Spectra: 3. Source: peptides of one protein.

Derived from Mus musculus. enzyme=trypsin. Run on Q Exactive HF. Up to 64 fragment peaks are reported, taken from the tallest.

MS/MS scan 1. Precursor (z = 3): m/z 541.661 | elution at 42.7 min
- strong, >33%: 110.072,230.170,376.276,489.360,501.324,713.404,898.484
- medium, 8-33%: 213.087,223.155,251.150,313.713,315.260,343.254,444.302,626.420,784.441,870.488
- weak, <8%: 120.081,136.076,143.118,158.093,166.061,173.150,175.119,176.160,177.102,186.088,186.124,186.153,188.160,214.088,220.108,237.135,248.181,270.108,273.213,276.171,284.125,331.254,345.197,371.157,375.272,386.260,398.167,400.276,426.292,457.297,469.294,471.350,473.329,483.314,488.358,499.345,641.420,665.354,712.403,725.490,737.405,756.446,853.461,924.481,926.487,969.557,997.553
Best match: [TMT6plex]-ITGPDANVHLK[TMT6plex] [very high]
What each peak is: 110.07 [H immonium]; 158.09 [AN-CO internal]; 186.09 [AN internal]; 213.09 [PD internal]; 223.16 [HL-CO internal]; 230.17 [intact tag]; 237.14 [VH internal]; 251.15 [HL internal]; 270.11 [GPD internal]; 284.13 [PDA internal]; 313.71 [y3++]; 315.26 [a1]; 343.25 [b1]; 371.16 [TGPD internal]; 376.28 [y1]; 398.17 [PDAN internal]; 426.29 [b2-H2O]; 444.30 [b2]; 471.35 [y2-H2O]; 473.33 [a3]; 483.31 [b3-H2O]; 489.36 [y2]; 501.32 [b3]; 626.42 [y3]; 713.40 [b5]; 725.49 [y4]; 756.45 [a6]; 784.44 [b6]; 870.49 [a7]; 898.48 [b7]; 969.56 [a8]; 997.55 [b8]

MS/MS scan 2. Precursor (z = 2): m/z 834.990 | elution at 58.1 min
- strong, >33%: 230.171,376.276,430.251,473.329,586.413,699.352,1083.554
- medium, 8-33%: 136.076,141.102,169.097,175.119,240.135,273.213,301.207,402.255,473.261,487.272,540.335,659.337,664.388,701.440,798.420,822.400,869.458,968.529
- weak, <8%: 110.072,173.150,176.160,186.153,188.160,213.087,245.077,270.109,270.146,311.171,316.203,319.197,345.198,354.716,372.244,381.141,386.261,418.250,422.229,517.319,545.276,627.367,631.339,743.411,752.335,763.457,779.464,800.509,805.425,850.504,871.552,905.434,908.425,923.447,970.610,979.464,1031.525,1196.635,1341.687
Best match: [TMT6plex]-AEGPDVAVDLPK[TMT6plex] [high]
What each peak is: 213.09 [PD internal]; 230.17 [intact tag]; 270.11 [GPD internal]; 273.21 [a1]; 301.21 [b1]; 376.28 [y1]; 402.26 [a2]; 430.25 [b2]; 473.33 [y2]; 487.27 [b3]; 586.41 [y3]; 699.35 [b5]; 701.44 [y4]; 798.42 [b6]; 800.51 [y5]; 869.46 [b7]; 871.55 [y6]; 968.53 [b8]; 970.61 [y7]; 1083.55 [b9]; 1196.64 [b10]
Apparently also in the isolation window: [TMT6plex]-DAGWYTVSAVNEAGVTTC[Carbamidomethyl]NTR, 3+, precursor 834.41. Ions: 175.12 [y1]; 659.34 [b4]; 752.34 [y6]; 822.40 [b5]; 908.43 [y8]; 923.45 [b6]; 979.46 [y9]

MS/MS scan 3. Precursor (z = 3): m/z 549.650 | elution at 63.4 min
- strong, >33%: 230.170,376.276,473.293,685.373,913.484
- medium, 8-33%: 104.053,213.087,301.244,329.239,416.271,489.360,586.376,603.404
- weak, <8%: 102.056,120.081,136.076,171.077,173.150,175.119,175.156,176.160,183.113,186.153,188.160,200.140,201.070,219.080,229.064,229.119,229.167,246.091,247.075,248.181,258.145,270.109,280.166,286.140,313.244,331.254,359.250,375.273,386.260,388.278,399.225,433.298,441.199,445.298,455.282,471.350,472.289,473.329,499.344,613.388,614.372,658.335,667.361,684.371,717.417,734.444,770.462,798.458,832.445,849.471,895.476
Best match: [TMT6plex]-VSGPDLDMNLK[TMT6plex] [high]
What each peak is: 104.05 [M immonium]; 213.09 [PD internal]; 219.08 [DM-CO internal]; 229.12 [DL internal]; 230.17 [intact tag]; 246.09 [MN internal]; 247.08 [DM internal]; 270.11 [GPD internal]; 301.24 [a1]; 329.24 [b1]; 359.25 [y1-NH3]; 376.28 [y1]; 388.28 [a2]; 416.27 [b2]; 441.20 [PDLD internal]; 445.30 [a3]; 455.28 [b3-H2O]; 471.35 [y2-H2O]; 473.29 [b3]; 489.36 [y2]; 586.38 [y3-NH3]; 603.40 [y3]; 667.36 [b5-H2O]; 685.37 [b5]; 717.42 [y4-NH3]; 734.44 [y4]; 770.46 [a6]; 798.46 [b6]; 832.45 [y5-NH3]; 849.47 [y5]; 895.48 [b7-H2O]; 913.48 [b7]

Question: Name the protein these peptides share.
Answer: AHNAK nucleoprotein (Ahnak, E9Q616).